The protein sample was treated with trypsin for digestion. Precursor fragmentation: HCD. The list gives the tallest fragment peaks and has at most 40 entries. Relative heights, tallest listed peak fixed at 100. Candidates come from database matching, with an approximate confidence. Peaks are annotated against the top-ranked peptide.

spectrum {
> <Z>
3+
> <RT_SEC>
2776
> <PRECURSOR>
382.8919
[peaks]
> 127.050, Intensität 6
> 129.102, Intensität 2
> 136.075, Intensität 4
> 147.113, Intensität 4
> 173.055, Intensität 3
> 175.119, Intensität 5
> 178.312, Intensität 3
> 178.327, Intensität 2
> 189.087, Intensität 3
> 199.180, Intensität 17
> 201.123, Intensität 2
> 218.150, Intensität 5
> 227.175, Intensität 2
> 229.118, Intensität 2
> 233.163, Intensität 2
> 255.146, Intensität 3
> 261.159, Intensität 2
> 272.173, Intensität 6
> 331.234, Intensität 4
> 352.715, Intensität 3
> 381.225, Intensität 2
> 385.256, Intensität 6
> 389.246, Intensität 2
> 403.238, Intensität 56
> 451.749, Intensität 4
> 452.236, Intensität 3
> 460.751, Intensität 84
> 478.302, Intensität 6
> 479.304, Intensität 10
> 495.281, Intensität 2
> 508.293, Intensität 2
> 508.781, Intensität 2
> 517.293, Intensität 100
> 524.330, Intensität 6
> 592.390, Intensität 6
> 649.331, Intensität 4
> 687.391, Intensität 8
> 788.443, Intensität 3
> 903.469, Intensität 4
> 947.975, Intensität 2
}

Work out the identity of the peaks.
ion	m/z
y1 +R	175.119
y2 +P	272.173
y3 +I	385.256
y5^2 +YR	352.715
y6^2 +T	403.238
y7^2 +D	460.751
y8^2 +L	517.293
b2 +LL	227.175
y2-NH3	255.146
y4-NH3	524.330
y5-NH3	687.391
y6-NH3	788.443
y7-NH3	903.469
y7-H2O^2	451.749
y7-NH3^2	452.236
y8-H2O^2	508.293
y8-NH3^2	508.781
a2	199.180
internal-LD-CO	201.123
internal-LD	229.118
immonium Y	136.075

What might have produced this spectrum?
LLDTYRIPR - firm, 99%